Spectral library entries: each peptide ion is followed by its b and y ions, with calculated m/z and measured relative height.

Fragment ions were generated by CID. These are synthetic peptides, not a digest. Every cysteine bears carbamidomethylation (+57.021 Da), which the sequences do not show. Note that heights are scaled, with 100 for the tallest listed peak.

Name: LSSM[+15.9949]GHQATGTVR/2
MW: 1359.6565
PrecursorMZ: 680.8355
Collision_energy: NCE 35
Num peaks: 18
375.2350 7 y3
432.2565 36 y4
435.1908 14 b4
463.7438 14 y9++
533.3042 43 y5
537.2615 36 y10++
580.7775 100 y11++
604.3413 93 y6
624.2935 57 y12++
629.2712 57 b6
732.3999 86 y7
757.3298 29 b7
828.3669 29 b8
869.4588 36 y8
926.4802 57 y9
929.4146 21 b9
1160.5477 7 y11
1186.5521 14 b12

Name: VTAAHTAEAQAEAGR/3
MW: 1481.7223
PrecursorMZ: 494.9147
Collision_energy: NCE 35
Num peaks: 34
175.1190 2 y1
201.1234 18 b2
216.6137 1 y4++
232.1404 11 y2
252.1323 5 y5++
272.1605 2 b3
303.1775 33 y3
316.1616 11 y6++
326.6743 2 b7++
343.1976 7 b4
351.6801 14 y7++
391.1956 10 b8++
416.2014 3 y8++
426.7141 37 b9++
432.2201 71 y4
451.7200 2 y9++
480.2565 5 b5
503.2572 98 y5
526.2620 31 b11++
570.7733 3 y11++
581.3042 6 b6
590.7833 11 b12++
606.2918 6 y12++
626.3018 6 b13++
631.3158 21 y6
641.8104 100 y13++
652.3413 9 b7
654.8126 2 b14++
692.3342 27 y14++
702.3529 6 y7
781.3839 25 b8
831.3955 3 y8
852.4210 15 b9
980.4796 5 b10

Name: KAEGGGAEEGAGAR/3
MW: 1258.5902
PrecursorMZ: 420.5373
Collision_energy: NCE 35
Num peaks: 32
175.1190 7 y1
187.6110 7 y4++
200.1394 3 b2
216.1217 9 y5++
246.1561 10 y2
280.6430 11 y6++
286.1454 8 b7++
303.1775 94 y3
329.1819 11 b3
345.1643 9 y7++
350.6667 44 b8++
374.2146 33 y4
380.6828 3 y8++
386.2034 5 b4
409.1936 9 y9++
415.1880 6 b9++
431.2361 94 y5
437.7043 3 y10++
443.2249 38 b5
466.2150 4 y11++
479.2173 100 b11++
500.2463 6 b6
507.7280 11 b12++
530.7363 3 y12++
543.2465 6 b13++
560.2787 32 y6
566.2549 3 y13++
571.2834 25 b7
689.3213 3 y7
700.3260 23 b8
829.3687 13 b9
886.3901 3 b10

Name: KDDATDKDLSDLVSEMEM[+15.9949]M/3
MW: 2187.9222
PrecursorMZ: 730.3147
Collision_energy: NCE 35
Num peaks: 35
297.0937 9 y2
359.1561 1 b3
387.6851 1 b7++
426.1363 5 y3
430.1932 2 b4
445.1985 2 b8++
501.7405 8 b9++
531.2409 3 b5
545.2566 5 b10++
557.1768 13 y4
602.7700 9 b11++
646.2679 9 b6
659.3121 22 b12++
686.2194 11 y5
708.8463 100 b13++
752.3623 15 b14++
772.3381 3 y13++
773.2514 37 y6
774.3629 14 b7
816.8836 48 b15++
829.8516 2 y14++
872.3198 9 y7
880.3754 5 y15++
882.4038 23 b16++
889.3898 5 b8
915.8939 2 y16++
946.9251 84 b17++
973.4074 6 y17++
985.4039 3 y8
1002.4738 5 b9
1020.4428 95 b18++
1030.9209 4 y18++
1089.5059 1 b10
1100.4308 2 y9
1187.4629 2 y10

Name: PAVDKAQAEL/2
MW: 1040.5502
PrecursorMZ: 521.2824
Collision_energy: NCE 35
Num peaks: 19
169.0972 18 b2
261.1445 3 y2
268.1656 13 b3
332.1816 6 y3
355.6952 6 b7++
383.1925 19 b4
391.2138 8 b8++
455.7351 100 b9++
460.2402 3 y4
511.2875 12 b5
531.2773 2 y5
582.3246 6 b6
659.3723 9 y6
710.3832 22 b7
774.3992 30 y7
781.4203 22 b8
873.4677 54 y8
910.4629 9 b9
944.5048 14 y9

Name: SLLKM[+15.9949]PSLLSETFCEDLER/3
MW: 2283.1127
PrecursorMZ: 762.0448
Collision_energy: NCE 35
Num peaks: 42
304.1616 24 y2
314.2074 4 b3
411.1765 9 y6++
417.2456 15 y3
442.3024 4 b4
443.7570 7 b8++
484.7108 9 y7++
500.2990 24 b9++
532.2725 25 y4
535.2346 22 y8++
543.8150 5 b10++
589.3378 11 b5
599.7559 27 y9++
608.3363 20 b11++
643.2719 22 y10++
658.8602 42 b12++
661.3151 42 y5
686.3906 9 b6
699.8139 11 y11++
732.3943 40 b13++
773.4226 5 b7
799.8719 5 y13++
812.4097 18 b14++
821.3458 100 y6
848.3984 7 y14++
876.9310 36 b15++
886.5067 29 b8
921.9161 7 y15++
934.4445 22 b16++
968.4142 73 y7
985.9636 4 y16++
990.9865 35 b17++
999.5907 29 b9
1042.5056 16 y17++
1055.5078 36 b18++
1069.4619 47 y8
1086.6228 9 b10
1198.5045 15 y9
1215.6653 9 b11
1285.5365 15 y10
1316.7130 7 b12
1463.7814 2 b13